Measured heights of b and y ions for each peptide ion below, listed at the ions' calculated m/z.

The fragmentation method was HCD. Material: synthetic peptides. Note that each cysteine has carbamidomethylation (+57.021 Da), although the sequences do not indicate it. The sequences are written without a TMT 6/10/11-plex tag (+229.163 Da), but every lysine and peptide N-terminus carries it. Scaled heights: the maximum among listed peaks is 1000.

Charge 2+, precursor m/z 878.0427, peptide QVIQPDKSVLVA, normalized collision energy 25
1185.70 (50) y9
1057.65 (120) y8
910.52 (160) b6
845.57 (210) y6
833.52 (1000) b11^2
783.98 (750) b10^2
727.44 (440) b9^2
699.43 (90) y11^2
698.44 (270) b4
677.91 (100) b8^2
634.39 (70) b7^2
570.38 (160) b3

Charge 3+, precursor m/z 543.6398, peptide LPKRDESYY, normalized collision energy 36
1286.66 (95) y8
832.35 (41) y6
724.42 (95) b8^2
643.83 (1000) y8^2
642.89 (162) b7^2
599.37 (122) b6^2
534.85 (176) b5^2
477.34 (41) b4^2
399.29 (338) b3^2
345.14 (189) y2
343.25 (648) b1
182.08 (473) y1

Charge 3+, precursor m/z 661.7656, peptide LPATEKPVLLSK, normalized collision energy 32
885.60 (170) y6
821.02 (1000) y11^2
804.51 (20) b11^2
788.54 (10) y5
772.49 (30) y10^2
760.99 (60) b10^2
741.43 (50) b5
736.98 (40) y9^2
704.45 (100) b9^2
689.48 (70) y4
686.45 (20) y8^2
647.91 (100) b8^2
621.93 (110) y7^2
612.39 (10) b4
598.38 (20) b7^2
576.39 (80) y3
549.85 (230) b6^2
511.34 (10) b3
463.31 (70) y2
376.28 (30) y1
343.25 (440) b1

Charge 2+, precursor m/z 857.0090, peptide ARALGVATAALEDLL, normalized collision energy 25
1468.83 (10) b13
1353.81 (20) b12
1224.76 (30) b11
1111.68 (30) b10
1040.64 (20) b9
969.60 (10) b8
868.56 (20) b7
797.52 (30) b6
791.46 (650) b14^2
734.92 (1000) b13^2
677.41 (240) b12^2
641.43 (10) b4
612.88 (150) b11^2
602.34 (10) y5
556.34 (110) b10^2
520.82 (30) b9^2
360.21 (10) y3
245.19 (20) y2

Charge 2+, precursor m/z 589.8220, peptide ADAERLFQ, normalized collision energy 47
878.44 (60) y7
763.41 (310) y6
616.31 (590) b4
563.33 (170) y4
487.27 (750) b3
443.25 (70) b6^2
416.23 (1000) b2
386.71 (380) b5^2
382.21 (60) y6^2
301.21 (210) b1
294.14 (220) y2
147.08 (540) y1

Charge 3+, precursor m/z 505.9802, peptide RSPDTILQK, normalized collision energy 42
1012.60 (20) b7
899.51 (40) b6
831.55 (70) y5
786.43 (80) b5
730.50 (40) y4
685.38 (130) b4
617.42 (300) y3
570.83 (40) b8^2
506.80 (60) b7^2
504.33 (430) y2
473.30 (10) b2
450.26 (110) b6^2
393.72 (240) b5^2
386.27 (50) b1
376.28 (400) y1
343.20 (1000) b4^2
285.68 (10) b3^2
237.16 (60) b2^2
193.64 (60) b1^2

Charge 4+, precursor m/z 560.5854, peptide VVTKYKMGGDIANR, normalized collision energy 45
1190.65 (10) y9
956.05 (50) y13^2
906.51 (10) y12^2
884.03 (20) b10^2
855.99 (10) y11^2
833.39 (130) y8
702.35 (170) y7
689.07 (40) b13^3
677.36 (40) y10^2
651.06 (10) b12^3
645.33 (40) y6
637.70 (50) y13^3
627.38 (40) b11^3
595.83 (20) y9^2
589.69 (680) b10^3
588.31 (40) y5
551.34 (30) b9^3
532.34 (10) b8^3
529.35 (90) b3
525.34 (60) b5^2
513.33 (30) b7^3
473.28 (1000) y4
469.65 (90) b6^3
443.81 (100) b4^2
428.31 (250) b2
360.20 (130) y3
329.24 (600) b1
289.16 (80) y2
175.12 (990) y1

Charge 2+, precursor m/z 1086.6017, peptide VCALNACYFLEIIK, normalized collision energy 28
1796.93 (70) b13
1683.84 (110) b12
1612.90 (50) y11
1570.76 (80) b11
1441.72 (70) b10
1385.77 (90) y9
1328.63 (110) b9
1314.73 (110) y8
1181.56 (140) b8
1154.70 (120) y7
1018.50 (150) b7
991.64 (150) y6
922.49 (50) y13^2
858.47 (250) b6
844.57 (170) y5
787.43 (310) b5
731.49 (220) y4
673.39 (480) b4
602.44 (390) y3
560.31 (280) b3
489.36 (480) y2
489.27 (180) b2
376.28 (1000) y1
329.24 (460) b1

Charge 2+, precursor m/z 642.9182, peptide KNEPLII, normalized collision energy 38
1040.65 (30) b5
927.57 (10) b4
830.51 (50) b3
701.47 (20) b2
587.43 (30) b1
577.37 (230) b6^2
520.83 (1000) b5^2
464.29 (580) b4^2
455.32 (20) y4
245.19 (60) y2
132.10 (10) y1